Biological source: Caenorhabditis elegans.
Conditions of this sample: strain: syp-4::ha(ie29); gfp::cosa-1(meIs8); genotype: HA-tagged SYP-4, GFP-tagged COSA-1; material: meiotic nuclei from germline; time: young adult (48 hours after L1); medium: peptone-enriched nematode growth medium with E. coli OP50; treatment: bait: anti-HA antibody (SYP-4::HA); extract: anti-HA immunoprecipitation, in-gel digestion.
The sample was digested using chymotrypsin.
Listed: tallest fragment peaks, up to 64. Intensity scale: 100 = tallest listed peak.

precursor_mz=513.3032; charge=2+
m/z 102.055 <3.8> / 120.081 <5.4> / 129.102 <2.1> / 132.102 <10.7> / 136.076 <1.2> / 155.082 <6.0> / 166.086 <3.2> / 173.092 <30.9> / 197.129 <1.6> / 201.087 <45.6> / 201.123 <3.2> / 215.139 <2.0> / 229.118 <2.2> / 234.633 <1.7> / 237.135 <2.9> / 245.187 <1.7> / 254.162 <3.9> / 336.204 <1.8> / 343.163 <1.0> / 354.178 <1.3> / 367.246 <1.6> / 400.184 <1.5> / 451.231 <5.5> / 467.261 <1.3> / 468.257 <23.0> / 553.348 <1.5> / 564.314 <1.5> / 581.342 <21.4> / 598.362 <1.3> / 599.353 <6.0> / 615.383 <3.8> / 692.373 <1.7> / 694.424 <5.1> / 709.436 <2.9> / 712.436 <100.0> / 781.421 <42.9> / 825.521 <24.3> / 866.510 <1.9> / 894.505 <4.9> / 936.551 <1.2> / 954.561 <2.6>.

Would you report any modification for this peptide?
No, nothing to report.

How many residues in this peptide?
Its length is 9 residues.

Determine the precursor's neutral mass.
From (m/z − 1.00728) × 2 we get 1024.592 Da.

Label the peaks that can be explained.
  132.102 y1
  245.187 y2
  615.383 y5
  712.436 y6
  825.521 y7
  954.561 y8
  201.087 b2
  781.421 b7
  894.505 b8
  598.362 y5-NH3
  694.424 y6-H2O
  936.551 y8-H2O
  173.092 a2
  866.510 a8
  201.123 int DI-CO
  229.118 int DI
  254.162 int PR
  367.246 int IPR
  468.257 int PRVD
  581.342 int PRVDI
  102.055 immonium E

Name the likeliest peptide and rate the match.
1. AEIPRVDIL - firm, 99%

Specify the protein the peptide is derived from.
Rhodanese domain-containing protein (dhs-30, Q65ZI3), residues 118 to 126.